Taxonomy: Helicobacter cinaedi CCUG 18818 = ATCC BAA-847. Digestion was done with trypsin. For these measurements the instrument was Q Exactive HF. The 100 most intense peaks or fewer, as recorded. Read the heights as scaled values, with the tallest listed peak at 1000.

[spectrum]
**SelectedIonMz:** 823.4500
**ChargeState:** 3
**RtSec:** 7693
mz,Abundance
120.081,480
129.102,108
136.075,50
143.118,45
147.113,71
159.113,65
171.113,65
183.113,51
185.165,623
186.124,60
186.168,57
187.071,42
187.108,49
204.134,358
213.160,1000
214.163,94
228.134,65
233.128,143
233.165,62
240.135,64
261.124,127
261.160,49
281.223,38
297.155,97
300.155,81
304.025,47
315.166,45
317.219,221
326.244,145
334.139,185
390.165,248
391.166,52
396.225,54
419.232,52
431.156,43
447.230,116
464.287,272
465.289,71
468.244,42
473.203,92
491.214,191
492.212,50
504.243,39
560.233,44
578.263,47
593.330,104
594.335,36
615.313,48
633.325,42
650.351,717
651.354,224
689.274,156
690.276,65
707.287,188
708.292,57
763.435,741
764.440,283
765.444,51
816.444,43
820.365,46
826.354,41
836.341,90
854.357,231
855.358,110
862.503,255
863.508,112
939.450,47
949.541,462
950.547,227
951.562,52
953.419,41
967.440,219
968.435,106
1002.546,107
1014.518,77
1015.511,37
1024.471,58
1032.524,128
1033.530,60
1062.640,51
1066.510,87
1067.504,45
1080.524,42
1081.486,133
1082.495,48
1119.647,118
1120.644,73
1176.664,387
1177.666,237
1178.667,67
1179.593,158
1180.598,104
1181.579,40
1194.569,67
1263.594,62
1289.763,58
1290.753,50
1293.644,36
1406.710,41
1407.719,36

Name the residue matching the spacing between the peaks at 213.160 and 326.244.
The peaks are 113.084 apart, matching leucine or isoleucine (L/I) with residue mass 113.084.

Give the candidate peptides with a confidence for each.
VIIPYETSEFIGGLSVIGEFLGK 99%

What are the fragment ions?
120.081: F immonium, 129.102: y1-H2O, 136.075: Y immonium, 143.118: int(IG-CO), 147.113: y1, 159.113: y3^2, 171.113: int(IG), 185.165: a2, 186.124: y2-H2O, 186.168: a2 M+1, 187.071: int(GE), 187.108: y2-NH3, 204.134: y2, 213.160: b2, 214.163: b2 M+1, 228.134: int(IGG), 233.128: int(PY-CO), 233.165: int(FI-CO), 261.124: int(PY), 261.160: int(FI), 300.155: int(IGE), 315.166: int(GGLS), 317.219: y3, 326.244: b3, 334.139: int(GEF), 390.165: int(PYE), 391.166: int(PYE) M+1, 464.287: y4, 465.289: y4 M+1, 491.214: int(PYET), 593.330: y5, 594.335: y5 M+1, 633.325: y6-NH3, 650.351: y6, 651.354: y6 M+1, 707.287: int(PYETSE), 708.292: int(PYETSE) M+1, 763.435: y7, 764.440: y7 M+1, 765.444: y7 M+2, 816.444: b7, 862.503: y8, 863.508: y8 M+1, 949.541: y9, 950.547: y9 M+1, 1014.518: b9-H2O, 1032.524: b9, 1033.530: b9 M+1, 1119.647: y11, 1120.644: y11 M+1, 1176.664: y12, 1177.666: y12 M+1, 1178.667: y12 M+2, 1179.593: b10, 1180.598: b10 M+1, 1406.710: b13, 1407.719: b13 M+1

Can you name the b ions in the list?
b2, b3, b7, b9, b10 and b13.